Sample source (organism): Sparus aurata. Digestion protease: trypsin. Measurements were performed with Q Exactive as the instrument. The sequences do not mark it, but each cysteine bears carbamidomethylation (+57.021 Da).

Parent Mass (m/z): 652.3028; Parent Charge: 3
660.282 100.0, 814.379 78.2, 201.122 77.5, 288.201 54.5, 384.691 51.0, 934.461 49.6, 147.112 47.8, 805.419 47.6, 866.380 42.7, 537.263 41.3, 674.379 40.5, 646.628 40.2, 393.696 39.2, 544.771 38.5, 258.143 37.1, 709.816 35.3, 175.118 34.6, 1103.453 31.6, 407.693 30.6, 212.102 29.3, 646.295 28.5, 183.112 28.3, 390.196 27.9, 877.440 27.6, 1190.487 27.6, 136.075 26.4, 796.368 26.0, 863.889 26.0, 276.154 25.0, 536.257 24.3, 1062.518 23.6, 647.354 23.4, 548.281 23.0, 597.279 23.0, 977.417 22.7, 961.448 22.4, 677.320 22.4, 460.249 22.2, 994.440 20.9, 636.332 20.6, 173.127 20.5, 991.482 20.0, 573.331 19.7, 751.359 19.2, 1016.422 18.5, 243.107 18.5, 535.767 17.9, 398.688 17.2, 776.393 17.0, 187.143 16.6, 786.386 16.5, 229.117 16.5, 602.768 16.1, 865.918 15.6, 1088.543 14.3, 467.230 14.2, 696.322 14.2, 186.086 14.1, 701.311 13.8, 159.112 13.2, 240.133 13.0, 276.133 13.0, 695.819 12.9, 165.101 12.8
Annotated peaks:
* 660.28 = b10++
* 814.38 = b6
* 201.12 = a2
* 147.11 = y1
* 866.38 = y7
* 537.26 = y4
* 646.63 = precursor-NH3+++
* 258.14 = y2-H2O
* 709.82 = b11++
* 407.69 = b6++
* 646.30 = precursor-H2O+++
* 390.20 = y3
* 136.08 = imm. Y
* 796.37 = b6-H2O
* 863.89 = y13++
* 276.15 = y2
* 548.28 = b4
* 977.42 = y8-NH3
* 961.45 = b7
* 677.32 = b5
* 994.44 = y8
* 636.33 = y5
* 751.36 = y6
* 398.69 = b6-H2O++
* 786.39 = a6
* 229.12 = b2
* 602.77 = b9++
* 276.13 = internal FQ
Plausible peptides:
#1 EVYREHFQDDVFNEK (high, 99%)
Mods: none; Molecular formula: C87H123N23O29; Error: +0.4 ppm; Explained intensity: 50%; Neutral mass: 1953.887 Da
Apparently also in the isolation window: GGQQEMTLGDLR [z=2] - y1 175.12, b3 243.11, y2 288.20, y4 460.25, y5 573.33, y6 674.38, y7 805.42, y8 934.46, y9 1062.52